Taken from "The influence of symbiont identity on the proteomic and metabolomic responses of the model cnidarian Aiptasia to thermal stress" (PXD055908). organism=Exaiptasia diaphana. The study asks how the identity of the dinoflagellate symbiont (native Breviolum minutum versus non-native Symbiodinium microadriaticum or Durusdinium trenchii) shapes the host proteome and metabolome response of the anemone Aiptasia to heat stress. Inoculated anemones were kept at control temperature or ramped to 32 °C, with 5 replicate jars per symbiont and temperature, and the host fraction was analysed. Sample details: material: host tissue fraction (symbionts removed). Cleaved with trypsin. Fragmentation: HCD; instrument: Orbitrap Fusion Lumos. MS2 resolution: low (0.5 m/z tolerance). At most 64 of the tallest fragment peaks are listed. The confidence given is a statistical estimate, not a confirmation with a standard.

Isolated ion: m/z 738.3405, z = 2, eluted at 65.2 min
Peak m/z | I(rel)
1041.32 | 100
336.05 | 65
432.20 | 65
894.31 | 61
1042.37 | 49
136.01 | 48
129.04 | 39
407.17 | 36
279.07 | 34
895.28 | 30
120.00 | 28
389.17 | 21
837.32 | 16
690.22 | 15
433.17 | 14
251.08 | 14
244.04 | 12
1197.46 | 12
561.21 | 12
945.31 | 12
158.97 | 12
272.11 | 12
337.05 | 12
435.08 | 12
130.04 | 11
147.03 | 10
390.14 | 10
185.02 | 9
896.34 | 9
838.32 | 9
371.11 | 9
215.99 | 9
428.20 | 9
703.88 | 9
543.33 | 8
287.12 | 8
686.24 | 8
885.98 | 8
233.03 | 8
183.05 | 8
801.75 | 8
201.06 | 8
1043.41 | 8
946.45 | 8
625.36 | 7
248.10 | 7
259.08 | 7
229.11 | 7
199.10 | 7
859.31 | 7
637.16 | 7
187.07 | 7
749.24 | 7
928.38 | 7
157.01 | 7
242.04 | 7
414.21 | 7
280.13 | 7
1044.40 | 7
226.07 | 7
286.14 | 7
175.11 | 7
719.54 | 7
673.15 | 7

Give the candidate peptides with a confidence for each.
YDGVFGFEEPSTK
Match probability: 0.99
Runners-up: -

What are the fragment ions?
1041.32 is y9 | 336.05 is b3 | 432.20 is y4 | 894.31 is y8 | 1042.37 is y9 isotope | 129.04 is y1-H2O | 407.17 is a4 | 279.07 is b2 | 895.28 is y8 isotope | 120.00 is immonium F | 837.32 is y7 | 690.22 is y6 | 433.17 is y4 isotope | 251.08 is a2 | 1197.46 is y11 | 561.21 is y5 | 435.08 is b4 | 147.03 is y1 | 838.32 is y7 isotope | 248.10 is y2 | 414.21 is y4-H2O | 673.15 is y6-NH3

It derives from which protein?
Calnexin (A0A913YSJ0), residues 114 to 126.

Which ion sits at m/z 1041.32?
m/z 1041.32 corresponds to y9, i.e. the last 9 residues (FGFEEPSTK), charge 1+.

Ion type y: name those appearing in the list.
y1, y2, y4, y5, y6, y7, y8, y9 and y11.